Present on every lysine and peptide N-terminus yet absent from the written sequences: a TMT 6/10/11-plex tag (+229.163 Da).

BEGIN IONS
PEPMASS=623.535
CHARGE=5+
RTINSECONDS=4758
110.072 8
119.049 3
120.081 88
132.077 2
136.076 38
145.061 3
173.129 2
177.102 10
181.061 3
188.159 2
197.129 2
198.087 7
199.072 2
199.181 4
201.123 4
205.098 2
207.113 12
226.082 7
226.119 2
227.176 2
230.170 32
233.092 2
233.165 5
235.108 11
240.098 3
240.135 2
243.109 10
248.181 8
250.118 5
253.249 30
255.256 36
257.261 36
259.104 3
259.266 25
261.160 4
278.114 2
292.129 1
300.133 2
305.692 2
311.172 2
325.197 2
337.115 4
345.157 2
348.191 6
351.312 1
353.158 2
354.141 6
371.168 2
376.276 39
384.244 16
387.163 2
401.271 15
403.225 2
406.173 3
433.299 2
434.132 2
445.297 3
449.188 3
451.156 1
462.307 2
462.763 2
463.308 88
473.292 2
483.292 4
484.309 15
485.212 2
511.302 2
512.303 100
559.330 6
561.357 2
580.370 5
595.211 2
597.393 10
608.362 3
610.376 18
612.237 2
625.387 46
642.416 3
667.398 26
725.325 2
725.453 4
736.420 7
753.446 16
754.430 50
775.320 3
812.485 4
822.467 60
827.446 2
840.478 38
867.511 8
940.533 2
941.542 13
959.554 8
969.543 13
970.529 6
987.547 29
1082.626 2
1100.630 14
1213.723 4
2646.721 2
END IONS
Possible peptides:
#1 PGQLQSFLLSGNQNQQNYLSGFSK, 98%
PTMs: only the fixed ones
Monoisotopic mass: 3112.6347 Da
Explained intensity: 76%
Bond coverage: 14 of 23
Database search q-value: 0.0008
Measured neutral mass: 3112.639 Da
Identified fragments: immonium F (120.081) | immonium Y (136.076) | internal SG (145.061) | internal LS-CO (173.129) | internal GF-CO (177.102) | internal LL-CO (199.181) | internal LS (201.123) | internal GF (205.098) | internal SF-CO (207.113) | internal LL (227.176) | whole tag (230.170) | internal FL-CO (233.165) | internal SF (235.108) | internal NQ (243.109) | internal NY-CO (250.118) | internal SGN (259.104) | internal FL (261.160) | internal NY (278.114) | internal SGF (292.129) | internal GNQ (300.133) | y3(2+) (305.692) | y4-H2O(2+) (325.197) | internal SFL (348.191) | internal QNQ (371.168) | y1 (376.276) | b2 (384.244) | internal SGNQ (387.163) | internal QNY (406.173) | y2-H2O (445.297) | y2 (463.308) | a3 (484.309) | internal NQNQ (485.212) | b3 (512.303) | a4 (597.393) | b4-NH3 (608.362) | y3 (610.376) | b4 (625.387) | y4 (667.398) | a5 (725.453) | b5-NH3 (736.420) | b5 (753.446) | y5 (754.430) | a6 (812.485) | b6-H2O (822.467) | b6 (840.478) | y6 (867.511) | a7 (959.554) | b7-H2O (969.543) | b7-NH3 (970.529) | b7 (987.547) | b8-H2O (1082.626) | b8 (1100.630) | b9 (1213.723)

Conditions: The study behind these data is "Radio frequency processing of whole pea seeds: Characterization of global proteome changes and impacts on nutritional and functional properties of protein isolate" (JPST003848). The sample comes from Lathyrus oleraceus subsp. oleraceus. The sample: material: seed protein isolate. The enzyme used for digestion was trypsin. The data come from Q Exactive.